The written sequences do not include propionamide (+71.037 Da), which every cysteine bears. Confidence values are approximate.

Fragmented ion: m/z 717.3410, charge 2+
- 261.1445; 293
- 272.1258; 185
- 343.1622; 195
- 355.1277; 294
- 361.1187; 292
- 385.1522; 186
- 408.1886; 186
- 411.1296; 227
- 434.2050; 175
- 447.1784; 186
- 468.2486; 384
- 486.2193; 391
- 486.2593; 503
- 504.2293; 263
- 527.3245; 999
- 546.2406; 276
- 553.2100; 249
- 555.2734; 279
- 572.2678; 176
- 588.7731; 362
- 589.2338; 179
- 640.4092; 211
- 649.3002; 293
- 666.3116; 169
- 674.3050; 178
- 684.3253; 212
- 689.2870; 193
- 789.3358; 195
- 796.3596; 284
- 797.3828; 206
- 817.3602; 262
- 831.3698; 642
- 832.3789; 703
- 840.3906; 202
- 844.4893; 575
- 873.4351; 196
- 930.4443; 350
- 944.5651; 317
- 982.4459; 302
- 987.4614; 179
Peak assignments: [(261.1445, "y2"), (504.2293, "y5"), (272.1258, "b3"), (486.2593, "b5"), (831.3698, "b8"), (930.4443, "b9"), (987.4614, "b10"), (486.2193, "y5-H2O"), (468.2486, "b5-H2O"), (555.2734, "b6-H2O"), (684.3253, "b7-H2O"), (343.1622, "int. VGAD")]
Sequence: EAALTSEEVGADLE
How sure: 90%
Elemental formula: C59H96N14O27
Monoisotopic mass: 1432.6569 Da
Explained intensity: 32%
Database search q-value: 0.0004
Organism: Homo sapiens
Order not fixed by the main ion series: E1-A3, L4-T5, S6-E8, A11-D12, L13-E14

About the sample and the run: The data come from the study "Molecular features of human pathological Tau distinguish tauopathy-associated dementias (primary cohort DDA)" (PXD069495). Sample: Homo sapiens. The sample: material: cerebral cortex; clinical group: Alzheimer disease; extract: sarkosyl-insoluble fraction. Proteins were proteolysed with trypsin. These spectra were measured on timsTOF Pro.